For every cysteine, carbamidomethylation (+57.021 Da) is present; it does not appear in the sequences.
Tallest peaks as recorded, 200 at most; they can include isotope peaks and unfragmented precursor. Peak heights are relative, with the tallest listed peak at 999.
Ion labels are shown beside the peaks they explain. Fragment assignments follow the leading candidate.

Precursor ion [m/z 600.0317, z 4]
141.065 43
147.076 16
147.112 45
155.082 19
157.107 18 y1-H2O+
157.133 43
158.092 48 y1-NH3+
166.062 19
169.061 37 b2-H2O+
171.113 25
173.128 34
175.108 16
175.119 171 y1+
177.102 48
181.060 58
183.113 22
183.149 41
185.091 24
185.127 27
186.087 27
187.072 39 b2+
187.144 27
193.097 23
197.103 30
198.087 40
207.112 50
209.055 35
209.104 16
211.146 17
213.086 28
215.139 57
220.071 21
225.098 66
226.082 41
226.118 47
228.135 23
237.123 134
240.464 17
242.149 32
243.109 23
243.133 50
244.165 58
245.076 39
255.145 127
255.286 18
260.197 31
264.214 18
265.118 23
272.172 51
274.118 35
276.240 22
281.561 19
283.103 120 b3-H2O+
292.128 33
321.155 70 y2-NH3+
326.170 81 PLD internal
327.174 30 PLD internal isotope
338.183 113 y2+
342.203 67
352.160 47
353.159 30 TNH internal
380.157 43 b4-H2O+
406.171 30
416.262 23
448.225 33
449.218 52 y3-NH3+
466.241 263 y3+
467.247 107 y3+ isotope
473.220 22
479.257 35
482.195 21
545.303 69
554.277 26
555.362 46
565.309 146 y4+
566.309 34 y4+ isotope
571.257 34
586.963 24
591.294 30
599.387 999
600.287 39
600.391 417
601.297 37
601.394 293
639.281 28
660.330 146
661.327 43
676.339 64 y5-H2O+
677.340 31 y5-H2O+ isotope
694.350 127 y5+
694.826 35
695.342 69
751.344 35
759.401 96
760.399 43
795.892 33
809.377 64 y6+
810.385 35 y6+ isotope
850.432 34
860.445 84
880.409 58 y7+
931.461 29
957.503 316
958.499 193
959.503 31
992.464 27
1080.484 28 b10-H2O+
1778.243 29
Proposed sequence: EGNPLDKETNHGPQADEVQYR 90%
Molecular formula: C100H153N31O38; Monoisotopic mass: 2396.0993 Da; Precursor mass error: -0.7 ppm; Explained intensity: 25%; Bonds covered: 8 of 20; Protein match: aldehyde dehydrogenase (NAD(+)) (MMYC01_200883, A0A175WGS3); Organism: Madurella mycetomatis

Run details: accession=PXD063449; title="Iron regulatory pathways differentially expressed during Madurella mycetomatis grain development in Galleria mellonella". organism=Madurella mycetomatis. Experimental condition: strain: MM55; material: mycelia; treatment: iron limitation; time: 7 days; medium: iron-deplete yeast nitrogen base with glucose and glutamine, pH 6.5; extract: SDS lysate, FASP tryptic digest. Cleaved with trypsin. How were the spectra acquired? On Q Exactive, using HCD.